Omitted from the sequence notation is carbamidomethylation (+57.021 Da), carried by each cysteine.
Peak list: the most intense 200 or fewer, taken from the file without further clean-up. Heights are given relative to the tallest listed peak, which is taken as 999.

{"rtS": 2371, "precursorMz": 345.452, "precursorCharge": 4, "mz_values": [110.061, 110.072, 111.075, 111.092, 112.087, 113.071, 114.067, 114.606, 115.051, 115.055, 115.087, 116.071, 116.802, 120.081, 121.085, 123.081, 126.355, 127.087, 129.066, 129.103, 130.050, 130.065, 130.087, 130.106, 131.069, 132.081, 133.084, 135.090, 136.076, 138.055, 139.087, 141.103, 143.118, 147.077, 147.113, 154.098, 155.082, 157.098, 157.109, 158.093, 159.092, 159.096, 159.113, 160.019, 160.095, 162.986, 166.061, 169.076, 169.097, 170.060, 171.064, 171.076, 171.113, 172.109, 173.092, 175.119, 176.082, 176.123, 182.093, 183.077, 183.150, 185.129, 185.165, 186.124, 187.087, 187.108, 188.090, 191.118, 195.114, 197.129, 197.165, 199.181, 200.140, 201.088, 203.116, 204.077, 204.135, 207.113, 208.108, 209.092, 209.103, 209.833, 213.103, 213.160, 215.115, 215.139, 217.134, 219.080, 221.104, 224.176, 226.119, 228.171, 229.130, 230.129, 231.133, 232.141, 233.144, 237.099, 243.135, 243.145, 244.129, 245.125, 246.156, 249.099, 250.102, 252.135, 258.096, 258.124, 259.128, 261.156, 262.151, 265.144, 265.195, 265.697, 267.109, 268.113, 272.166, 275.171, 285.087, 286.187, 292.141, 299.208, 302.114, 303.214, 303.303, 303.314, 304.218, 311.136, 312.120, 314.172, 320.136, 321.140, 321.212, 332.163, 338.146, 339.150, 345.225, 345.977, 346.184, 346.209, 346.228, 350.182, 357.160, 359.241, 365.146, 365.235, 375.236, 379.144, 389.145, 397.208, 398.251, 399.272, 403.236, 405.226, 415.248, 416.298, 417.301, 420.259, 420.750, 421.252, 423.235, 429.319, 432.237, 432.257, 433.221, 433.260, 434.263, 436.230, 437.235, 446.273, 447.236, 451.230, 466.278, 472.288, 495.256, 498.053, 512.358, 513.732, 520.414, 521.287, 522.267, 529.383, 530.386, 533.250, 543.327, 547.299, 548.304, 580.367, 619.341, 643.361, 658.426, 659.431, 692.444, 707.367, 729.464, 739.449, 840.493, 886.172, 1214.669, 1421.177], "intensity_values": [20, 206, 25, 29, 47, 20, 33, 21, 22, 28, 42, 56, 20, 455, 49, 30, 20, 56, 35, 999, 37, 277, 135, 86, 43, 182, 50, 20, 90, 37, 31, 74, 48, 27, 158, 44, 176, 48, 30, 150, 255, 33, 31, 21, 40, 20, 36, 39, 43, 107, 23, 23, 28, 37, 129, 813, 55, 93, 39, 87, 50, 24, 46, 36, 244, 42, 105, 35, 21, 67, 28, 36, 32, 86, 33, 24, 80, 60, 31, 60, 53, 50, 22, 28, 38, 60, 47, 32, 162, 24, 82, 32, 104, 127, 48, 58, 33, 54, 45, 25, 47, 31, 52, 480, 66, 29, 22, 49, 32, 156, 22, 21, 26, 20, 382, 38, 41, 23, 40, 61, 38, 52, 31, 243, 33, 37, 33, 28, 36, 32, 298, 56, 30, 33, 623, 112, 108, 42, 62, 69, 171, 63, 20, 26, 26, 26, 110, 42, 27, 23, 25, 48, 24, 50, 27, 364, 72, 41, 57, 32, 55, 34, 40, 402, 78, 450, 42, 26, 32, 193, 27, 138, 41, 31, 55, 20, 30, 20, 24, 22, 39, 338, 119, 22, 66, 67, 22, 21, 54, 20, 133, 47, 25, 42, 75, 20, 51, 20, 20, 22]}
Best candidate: EHALAQAELLKR
ID confidence: confident, 99%
Formula: C60H103N19O18
Calculated monoisotopic mass: 1377.7728 Da
Explained intensity: 36%
Cleavages seen: 10 of 11
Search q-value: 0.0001
Measured neutral mass: 1377.779 Da
Annotation:
ion	m/z
y1 +R	175.119
y2 +K	303.214
y3 +L	416.298
y4 +L	529.383
y4 2+	265.195
y5 +E	658.426
y6 +A	729.464
y6 2+	365.235
b2 +EH	267.109
b3 +A	338.146
b4 +L	451.230
b4 2+	226.119
b5 +A	522.267
y1-H2O	157.109
y1-NH3	158.093
y2-NH3	286.187
y3-NH3	399.272
y3-NH3 2+	200.140
y4-NH3	512.358
y7-NH3	840.493
y7-H2O 2+	420.259
y7-NH3 2+	420.750
b2-H2O	249.099
b3-H2O	320.136
b4-H2O	433.221
a4	423.235
int AEL	314.172
H immonium	110.072
R-NH3 immonium	112.087
H immonium M+1	111.075
y1-NH3 M+1	159.096
y1 M+1	176.123
b2-H2O M+1	250.102
b2 M+1	268.113
y2 M+1	304.218
b3-H2O M+1	321.140
b3 M+1	339.150
y3 M+1	417.301
y7-NH3 2+ M+1	421.252
y4 M+1	530.386
y5 M+1	659.431

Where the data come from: Species: Mus musculus. Sample details: strain: C57BL/6J; material: isolated lung alveolar type 2 cells; genotype: Sftpc I73T knock-in with Emc3 deletion in AT2 cells (I73T/CreERT;Emc3 flox/flox). Peptides were produced with trypsin as the protease. The measurements used Q Exactive HF as the mass spectrometer and HCD for fragmentation.